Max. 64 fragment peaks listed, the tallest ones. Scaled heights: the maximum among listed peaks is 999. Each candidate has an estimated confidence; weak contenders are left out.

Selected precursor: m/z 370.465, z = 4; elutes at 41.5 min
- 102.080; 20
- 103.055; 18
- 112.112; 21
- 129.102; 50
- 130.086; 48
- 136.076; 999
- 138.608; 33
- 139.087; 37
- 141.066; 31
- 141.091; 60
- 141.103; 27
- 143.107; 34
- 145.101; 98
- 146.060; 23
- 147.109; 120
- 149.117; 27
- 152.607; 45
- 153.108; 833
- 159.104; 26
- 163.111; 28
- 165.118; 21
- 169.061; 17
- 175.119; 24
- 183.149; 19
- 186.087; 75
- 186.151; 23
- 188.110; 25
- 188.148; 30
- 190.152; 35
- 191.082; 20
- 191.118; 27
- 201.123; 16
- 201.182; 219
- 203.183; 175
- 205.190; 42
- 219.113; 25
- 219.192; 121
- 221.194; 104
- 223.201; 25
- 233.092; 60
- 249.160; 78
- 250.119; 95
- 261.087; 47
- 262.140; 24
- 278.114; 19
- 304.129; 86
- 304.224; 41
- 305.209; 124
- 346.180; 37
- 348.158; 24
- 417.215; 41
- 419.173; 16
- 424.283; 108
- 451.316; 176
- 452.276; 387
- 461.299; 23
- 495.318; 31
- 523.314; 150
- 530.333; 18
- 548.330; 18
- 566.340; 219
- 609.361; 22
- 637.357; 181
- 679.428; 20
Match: [iTRAQ8plex]-FANYIDK[iTRAQ8plex]
Match probability: 99%
Other possibilities: none close
PTMs: an iTRAQ 8-plex tag on the N-terminus and an iTRAQ 8-plex tag on K7; Chemical formula: C55[13C]14H107N15[15N]2O18; Monoisotopic mass: 1477.8390 Da; Source protein: Vimentin (VIM, A0A8C2RW95); Taxon: Capra hircus; Precursor neutral mass: 1477.831 Da; Residues whose order the peaks leave open: none
What each peak is: 136.076 [imm Y] | 452.276 [b1] | 566.340 [y2] | 637.357 [b3] | 451.316 [y1] | 523.314 [b2] | 305.209 [intact tag] | 424.283 [a1] | 250.119 [int. NY-CO] | 186.087 [int. AN] | 495.318 [a2] | 609.361 [a3] | 679.428 [y3] | 278.114 [int. NY] | 548.330 [y2-H2O]

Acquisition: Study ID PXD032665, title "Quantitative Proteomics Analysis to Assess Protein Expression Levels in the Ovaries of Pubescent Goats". Biological source: Capra hircus. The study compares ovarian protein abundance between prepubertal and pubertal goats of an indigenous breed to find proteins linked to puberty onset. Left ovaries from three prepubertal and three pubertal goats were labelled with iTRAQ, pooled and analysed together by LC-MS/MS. Conditions of this sample: strain: Anhui white goat; material: ovary; itraq mix: prepubertal and pubertal ovaries. The protein sample was treated with trypsin for digestion. Data were collected on Q Exactive HF.